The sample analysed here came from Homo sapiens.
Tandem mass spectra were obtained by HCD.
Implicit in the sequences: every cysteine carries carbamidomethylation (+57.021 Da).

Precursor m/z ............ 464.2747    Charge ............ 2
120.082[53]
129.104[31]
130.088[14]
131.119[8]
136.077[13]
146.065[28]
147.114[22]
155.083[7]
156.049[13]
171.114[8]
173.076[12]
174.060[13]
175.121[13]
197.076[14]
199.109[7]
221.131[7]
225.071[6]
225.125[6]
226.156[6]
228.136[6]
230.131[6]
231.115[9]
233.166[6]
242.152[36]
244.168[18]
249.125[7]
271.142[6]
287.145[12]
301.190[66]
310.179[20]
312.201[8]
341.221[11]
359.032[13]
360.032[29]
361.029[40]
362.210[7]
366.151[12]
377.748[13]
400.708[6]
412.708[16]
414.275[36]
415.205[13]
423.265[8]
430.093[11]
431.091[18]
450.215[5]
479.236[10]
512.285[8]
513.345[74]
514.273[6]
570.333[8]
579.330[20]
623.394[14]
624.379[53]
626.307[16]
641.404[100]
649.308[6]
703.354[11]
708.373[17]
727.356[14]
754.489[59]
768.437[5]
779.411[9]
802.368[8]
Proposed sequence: [Acetyl]-MIQVLGPK
Confidence in the match: 0.50
Next best: [Acetyl]-MLQVLGPK [0.50]
Assignments (first sequence): 129.104 -> y1-H2O, 130.088 -> y1-NH3, 146.065 -> a1, 147.114 -> y1, 155.083 -> internal GP, 171.114 -> internal LG, 174.060 -> b1, 226.156 -> y2-H2O, 228.136 -> internal QV, 242.152 -> internal IQ, 244.168 -> y2, 287.145 -> b2, 301.190 -> y3, 341.221 -> internal IQV, 377.748 -> y7 2+, 414.275 -> y4, 415.205 -> b3, 513.345 -> y5, 514.273 -> b4, 624.379 -> y6-NH3, 641.404 -> y6, 754.489 -> y7